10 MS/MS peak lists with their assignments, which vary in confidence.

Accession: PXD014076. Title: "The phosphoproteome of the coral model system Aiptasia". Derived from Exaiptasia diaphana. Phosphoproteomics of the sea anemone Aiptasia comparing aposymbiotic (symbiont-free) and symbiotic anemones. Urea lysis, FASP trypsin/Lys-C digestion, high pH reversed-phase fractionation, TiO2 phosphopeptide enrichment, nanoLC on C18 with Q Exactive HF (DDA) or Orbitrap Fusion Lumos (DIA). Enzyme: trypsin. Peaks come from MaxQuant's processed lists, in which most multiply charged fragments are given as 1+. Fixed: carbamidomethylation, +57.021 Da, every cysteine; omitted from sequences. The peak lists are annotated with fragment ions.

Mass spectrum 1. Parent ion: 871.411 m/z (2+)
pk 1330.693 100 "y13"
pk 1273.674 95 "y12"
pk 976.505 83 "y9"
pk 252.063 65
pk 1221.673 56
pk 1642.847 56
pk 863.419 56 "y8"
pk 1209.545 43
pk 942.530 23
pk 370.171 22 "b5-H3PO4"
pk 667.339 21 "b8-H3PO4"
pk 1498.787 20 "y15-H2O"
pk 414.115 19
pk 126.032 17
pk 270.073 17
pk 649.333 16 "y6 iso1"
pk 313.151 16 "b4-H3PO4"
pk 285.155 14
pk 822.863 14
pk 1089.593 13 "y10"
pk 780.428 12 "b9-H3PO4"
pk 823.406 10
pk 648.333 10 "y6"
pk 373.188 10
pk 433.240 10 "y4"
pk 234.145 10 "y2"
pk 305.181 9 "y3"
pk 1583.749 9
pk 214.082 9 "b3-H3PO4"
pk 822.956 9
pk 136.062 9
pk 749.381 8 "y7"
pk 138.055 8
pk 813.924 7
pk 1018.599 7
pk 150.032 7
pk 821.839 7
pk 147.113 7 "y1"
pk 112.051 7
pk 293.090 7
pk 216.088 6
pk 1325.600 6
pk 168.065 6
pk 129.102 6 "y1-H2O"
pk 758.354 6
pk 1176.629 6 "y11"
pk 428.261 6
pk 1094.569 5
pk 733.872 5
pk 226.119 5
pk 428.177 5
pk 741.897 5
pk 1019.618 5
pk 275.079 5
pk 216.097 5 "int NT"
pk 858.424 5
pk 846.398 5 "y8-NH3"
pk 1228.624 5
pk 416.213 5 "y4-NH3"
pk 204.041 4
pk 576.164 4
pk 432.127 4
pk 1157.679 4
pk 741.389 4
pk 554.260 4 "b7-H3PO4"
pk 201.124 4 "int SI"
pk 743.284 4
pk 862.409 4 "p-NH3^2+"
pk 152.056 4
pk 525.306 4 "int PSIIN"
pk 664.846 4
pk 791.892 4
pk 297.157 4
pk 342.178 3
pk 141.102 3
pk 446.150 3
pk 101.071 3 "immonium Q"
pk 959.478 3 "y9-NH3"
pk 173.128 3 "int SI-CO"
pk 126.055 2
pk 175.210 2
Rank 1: S(ph)GSVGPSIINTSQQASK picked at isotope +1, probability 50%; else SGS(ph)VGPSIINTSQQASK picked at isotope +1, probability 45%
Localization is not certain.
Measured neutral mass: 1740.807 Da (M+1 peak)

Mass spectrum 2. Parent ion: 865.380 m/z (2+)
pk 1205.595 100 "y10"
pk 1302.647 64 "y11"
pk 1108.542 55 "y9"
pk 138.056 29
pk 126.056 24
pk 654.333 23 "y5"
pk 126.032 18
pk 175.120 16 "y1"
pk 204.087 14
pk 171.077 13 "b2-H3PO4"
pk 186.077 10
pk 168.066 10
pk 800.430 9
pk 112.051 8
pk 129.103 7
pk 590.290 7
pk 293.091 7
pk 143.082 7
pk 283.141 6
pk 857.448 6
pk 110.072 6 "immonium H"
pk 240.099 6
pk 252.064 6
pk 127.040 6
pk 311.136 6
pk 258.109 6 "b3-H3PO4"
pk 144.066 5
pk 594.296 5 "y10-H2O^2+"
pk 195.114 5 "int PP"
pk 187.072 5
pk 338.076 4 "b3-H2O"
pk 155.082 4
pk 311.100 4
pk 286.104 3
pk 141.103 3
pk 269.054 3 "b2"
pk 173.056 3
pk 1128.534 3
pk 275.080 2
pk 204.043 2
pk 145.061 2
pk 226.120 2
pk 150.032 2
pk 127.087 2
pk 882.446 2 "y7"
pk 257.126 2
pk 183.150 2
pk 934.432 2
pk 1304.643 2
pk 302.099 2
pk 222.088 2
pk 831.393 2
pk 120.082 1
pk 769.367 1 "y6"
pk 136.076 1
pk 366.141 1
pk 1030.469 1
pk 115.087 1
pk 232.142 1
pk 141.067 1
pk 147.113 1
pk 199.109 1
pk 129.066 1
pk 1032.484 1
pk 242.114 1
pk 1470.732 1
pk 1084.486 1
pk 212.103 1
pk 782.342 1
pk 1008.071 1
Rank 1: S(ph)TSAPPPELDHNLDR picked at isotope +1, probability 70%; else ST(ph)SAPPPELDHNLDR picked at isotope +1, probability 15%
Localization is not certain.
Measured neutral mass: 1728.745 Da (M+1 peak)

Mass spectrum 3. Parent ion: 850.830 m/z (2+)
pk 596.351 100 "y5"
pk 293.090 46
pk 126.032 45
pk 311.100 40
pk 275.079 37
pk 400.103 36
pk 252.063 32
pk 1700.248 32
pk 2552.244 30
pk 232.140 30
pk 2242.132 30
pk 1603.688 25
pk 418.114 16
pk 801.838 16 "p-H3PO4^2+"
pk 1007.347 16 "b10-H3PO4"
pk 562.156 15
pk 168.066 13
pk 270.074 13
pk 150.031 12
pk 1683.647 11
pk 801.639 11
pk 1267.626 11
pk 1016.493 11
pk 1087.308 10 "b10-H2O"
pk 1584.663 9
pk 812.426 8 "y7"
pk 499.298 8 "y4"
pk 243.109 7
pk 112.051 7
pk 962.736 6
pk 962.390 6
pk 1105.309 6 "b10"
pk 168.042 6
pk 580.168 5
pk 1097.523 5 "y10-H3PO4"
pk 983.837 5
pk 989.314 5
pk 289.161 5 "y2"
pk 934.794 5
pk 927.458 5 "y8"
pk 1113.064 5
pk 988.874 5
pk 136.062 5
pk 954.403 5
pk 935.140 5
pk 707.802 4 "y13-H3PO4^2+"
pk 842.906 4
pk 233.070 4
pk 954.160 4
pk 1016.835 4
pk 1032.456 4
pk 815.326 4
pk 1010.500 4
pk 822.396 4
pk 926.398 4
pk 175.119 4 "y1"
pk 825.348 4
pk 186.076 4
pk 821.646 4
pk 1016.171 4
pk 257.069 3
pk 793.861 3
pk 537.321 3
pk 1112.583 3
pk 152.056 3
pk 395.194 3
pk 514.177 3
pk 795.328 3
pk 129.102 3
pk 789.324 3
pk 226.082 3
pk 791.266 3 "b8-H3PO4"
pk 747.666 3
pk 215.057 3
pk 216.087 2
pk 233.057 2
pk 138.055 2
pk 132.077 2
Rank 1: TSDSDTS(ph)DSEPPLNR, probability 25%; else TSDS(ph)DTSDSEPPLNR, probability 20%; else TSDSDT(ph)SDSEPPLNR, probability 15%
Localization is not certain.
Measured neutral mass: 1699.645 Da

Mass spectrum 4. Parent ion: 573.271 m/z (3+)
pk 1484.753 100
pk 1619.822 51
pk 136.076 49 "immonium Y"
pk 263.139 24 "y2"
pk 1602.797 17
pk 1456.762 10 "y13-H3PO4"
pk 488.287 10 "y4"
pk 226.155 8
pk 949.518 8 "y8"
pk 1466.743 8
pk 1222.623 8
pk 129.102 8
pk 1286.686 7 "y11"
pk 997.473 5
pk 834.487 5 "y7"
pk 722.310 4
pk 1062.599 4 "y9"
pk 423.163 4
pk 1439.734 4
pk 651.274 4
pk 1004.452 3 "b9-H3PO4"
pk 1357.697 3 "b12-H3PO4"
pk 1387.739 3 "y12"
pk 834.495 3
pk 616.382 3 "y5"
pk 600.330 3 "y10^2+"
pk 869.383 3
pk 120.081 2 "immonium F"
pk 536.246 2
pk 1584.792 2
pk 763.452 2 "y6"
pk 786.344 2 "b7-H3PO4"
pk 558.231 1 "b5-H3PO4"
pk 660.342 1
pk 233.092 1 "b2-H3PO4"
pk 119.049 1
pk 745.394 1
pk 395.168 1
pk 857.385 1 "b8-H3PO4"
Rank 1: YS(ph)TSHLDAFKPKPF, probability 90%
Measured neutral mass: 1716.791 Da
Specificity: one end was not made by the enzyme

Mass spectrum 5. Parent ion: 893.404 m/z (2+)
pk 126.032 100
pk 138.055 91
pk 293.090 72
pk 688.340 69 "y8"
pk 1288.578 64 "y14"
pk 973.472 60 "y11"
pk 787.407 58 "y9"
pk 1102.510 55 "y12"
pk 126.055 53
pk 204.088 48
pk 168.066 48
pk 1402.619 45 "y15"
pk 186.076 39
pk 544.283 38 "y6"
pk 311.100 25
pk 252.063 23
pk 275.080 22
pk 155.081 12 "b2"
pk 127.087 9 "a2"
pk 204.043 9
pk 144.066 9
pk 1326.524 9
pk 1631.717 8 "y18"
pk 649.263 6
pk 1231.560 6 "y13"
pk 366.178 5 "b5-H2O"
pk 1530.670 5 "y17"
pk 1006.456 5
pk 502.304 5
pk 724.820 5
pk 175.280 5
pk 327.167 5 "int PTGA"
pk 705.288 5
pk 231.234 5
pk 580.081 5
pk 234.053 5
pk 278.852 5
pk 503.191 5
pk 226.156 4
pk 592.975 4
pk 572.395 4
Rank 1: GPTGANGEEGEVGSP(ox)GAAGR, probability 70%
Measured neutral mass: 1784.793 Da

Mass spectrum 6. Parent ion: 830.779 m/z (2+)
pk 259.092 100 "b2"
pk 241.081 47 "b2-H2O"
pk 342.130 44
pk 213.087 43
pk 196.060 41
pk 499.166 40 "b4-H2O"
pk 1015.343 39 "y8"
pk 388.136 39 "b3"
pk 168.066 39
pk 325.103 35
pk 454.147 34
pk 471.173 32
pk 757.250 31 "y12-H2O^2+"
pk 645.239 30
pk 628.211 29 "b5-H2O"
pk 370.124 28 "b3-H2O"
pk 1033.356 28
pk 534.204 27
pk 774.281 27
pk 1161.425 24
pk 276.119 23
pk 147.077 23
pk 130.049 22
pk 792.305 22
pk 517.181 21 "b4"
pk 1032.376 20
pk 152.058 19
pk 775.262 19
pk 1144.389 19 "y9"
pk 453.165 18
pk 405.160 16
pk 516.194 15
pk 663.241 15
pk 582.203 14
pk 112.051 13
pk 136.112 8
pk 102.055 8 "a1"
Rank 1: EEEEEDDGNEET(ph)R, probability 75%
Measured neutral mass: 1659.543 Da

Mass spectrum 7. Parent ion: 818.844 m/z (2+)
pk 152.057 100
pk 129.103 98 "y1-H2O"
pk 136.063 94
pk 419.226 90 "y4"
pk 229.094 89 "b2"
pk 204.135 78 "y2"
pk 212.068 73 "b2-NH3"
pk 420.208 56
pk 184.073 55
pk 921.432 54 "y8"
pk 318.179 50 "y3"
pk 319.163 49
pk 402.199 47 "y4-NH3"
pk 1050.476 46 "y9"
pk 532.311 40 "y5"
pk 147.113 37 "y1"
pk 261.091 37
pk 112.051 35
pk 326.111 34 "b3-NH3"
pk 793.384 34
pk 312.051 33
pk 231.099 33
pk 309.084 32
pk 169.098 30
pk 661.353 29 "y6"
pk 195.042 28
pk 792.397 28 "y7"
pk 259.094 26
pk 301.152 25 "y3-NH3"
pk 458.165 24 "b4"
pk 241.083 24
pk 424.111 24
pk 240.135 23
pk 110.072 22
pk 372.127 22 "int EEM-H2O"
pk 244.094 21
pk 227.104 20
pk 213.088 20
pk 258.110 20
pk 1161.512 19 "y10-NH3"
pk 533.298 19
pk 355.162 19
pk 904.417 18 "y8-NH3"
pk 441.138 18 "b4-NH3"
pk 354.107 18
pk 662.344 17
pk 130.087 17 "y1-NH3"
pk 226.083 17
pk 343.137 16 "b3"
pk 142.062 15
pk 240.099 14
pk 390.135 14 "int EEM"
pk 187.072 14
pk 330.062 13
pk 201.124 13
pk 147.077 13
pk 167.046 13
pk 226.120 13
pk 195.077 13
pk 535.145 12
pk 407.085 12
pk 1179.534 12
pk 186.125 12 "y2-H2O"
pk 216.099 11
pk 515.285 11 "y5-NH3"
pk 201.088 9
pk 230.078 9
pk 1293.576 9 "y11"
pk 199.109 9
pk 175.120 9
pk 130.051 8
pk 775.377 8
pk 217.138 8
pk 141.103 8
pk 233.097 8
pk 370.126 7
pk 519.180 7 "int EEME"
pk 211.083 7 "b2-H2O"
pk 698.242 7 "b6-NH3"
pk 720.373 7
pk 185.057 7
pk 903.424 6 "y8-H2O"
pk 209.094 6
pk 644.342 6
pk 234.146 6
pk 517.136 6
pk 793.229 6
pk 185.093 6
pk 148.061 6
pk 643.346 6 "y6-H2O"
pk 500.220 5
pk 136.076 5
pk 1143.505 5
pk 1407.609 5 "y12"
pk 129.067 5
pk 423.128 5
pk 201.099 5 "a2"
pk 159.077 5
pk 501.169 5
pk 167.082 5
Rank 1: NNNDQEEMEITNGK picked at isotope +1, probability 85%
Measured neutral mass: 1635.673 Da (M+1 peak)

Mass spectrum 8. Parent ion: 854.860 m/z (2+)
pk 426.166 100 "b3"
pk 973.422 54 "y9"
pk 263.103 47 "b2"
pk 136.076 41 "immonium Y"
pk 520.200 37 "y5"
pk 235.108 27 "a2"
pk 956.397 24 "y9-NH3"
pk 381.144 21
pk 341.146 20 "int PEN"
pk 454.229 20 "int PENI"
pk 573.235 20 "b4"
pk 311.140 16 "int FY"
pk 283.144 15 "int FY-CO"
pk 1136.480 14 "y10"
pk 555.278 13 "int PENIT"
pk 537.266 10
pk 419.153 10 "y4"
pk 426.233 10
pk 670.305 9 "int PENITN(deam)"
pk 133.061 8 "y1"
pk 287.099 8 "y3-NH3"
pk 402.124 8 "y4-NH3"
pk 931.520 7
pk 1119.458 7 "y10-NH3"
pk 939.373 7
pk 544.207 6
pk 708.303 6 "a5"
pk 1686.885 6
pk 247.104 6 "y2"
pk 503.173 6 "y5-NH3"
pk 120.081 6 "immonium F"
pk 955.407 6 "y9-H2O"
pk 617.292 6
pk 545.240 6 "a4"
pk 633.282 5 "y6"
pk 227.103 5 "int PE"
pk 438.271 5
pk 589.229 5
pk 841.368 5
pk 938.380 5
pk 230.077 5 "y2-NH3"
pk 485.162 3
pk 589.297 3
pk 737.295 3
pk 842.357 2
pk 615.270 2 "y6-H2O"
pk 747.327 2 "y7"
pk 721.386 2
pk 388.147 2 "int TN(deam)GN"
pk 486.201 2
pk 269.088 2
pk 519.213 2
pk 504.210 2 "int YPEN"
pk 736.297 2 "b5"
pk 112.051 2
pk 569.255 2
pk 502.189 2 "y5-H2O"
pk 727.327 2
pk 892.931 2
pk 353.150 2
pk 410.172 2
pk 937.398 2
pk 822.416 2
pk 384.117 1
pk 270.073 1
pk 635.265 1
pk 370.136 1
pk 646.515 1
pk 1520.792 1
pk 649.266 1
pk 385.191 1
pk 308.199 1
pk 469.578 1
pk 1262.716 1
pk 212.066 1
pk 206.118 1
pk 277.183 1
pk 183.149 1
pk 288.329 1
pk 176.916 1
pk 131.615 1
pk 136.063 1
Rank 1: DFYFYPENITN(deam)GNN, probability 98%
Measured neutral mass: 1707.705 Da

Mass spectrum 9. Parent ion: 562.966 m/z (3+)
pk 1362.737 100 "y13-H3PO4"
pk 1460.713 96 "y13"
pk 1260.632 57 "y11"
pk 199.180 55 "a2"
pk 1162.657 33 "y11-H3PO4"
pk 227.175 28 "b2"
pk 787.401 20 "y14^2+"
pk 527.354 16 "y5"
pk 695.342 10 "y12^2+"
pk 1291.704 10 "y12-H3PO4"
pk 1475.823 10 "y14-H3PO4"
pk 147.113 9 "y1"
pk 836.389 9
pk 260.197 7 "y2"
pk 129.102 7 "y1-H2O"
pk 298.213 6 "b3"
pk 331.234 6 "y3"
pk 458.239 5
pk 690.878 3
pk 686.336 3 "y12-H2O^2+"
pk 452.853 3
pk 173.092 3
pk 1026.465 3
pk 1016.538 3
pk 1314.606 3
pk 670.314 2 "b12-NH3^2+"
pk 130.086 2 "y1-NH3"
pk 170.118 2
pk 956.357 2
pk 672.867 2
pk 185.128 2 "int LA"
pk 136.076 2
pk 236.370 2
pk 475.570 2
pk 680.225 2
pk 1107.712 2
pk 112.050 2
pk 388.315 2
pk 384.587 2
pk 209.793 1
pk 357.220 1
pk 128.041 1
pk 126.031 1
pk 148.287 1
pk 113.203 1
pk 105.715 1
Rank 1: LLAEPERSPS(ph)PVALK, probability 55%; else LLAEPERS(ph)PSPVALK, probability 45%
Localization is not certain.
Measured neutral mass: 1685.876 Da

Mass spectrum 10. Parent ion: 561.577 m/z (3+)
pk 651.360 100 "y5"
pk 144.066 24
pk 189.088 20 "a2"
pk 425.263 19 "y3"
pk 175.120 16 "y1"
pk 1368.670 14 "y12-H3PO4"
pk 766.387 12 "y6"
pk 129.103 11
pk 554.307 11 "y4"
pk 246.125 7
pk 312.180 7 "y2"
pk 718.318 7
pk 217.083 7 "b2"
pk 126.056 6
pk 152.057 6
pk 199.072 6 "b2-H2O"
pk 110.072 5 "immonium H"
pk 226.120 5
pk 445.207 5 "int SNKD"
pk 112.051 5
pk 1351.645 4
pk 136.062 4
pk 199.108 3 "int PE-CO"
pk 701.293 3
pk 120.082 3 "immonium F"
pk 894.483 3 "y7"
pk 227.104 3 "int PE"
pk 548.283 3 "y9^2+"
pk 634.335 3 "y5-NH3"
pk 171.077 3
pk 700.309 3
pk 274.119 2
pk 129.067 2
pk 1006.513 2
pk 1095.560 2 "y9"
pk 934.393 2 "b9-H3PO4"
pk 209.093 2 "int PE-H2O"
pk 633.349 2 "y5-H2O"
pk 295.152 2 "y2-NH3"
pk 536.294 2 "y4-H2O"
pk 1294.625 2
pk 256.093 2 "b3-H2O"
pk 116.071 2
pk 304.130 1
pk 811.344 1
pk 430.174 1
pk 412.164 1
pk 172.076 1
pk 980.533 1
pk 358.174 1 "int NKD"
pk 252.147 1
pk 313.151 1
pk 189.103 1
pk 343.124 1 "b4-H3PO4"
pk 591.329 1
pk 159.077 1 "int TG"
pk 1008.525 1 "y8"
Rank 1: DTGS(ph)FSNKDPELHR, probability 95%
Measured neutral mass: 1681.709 Da
Specificity: one end was not made by the enzyme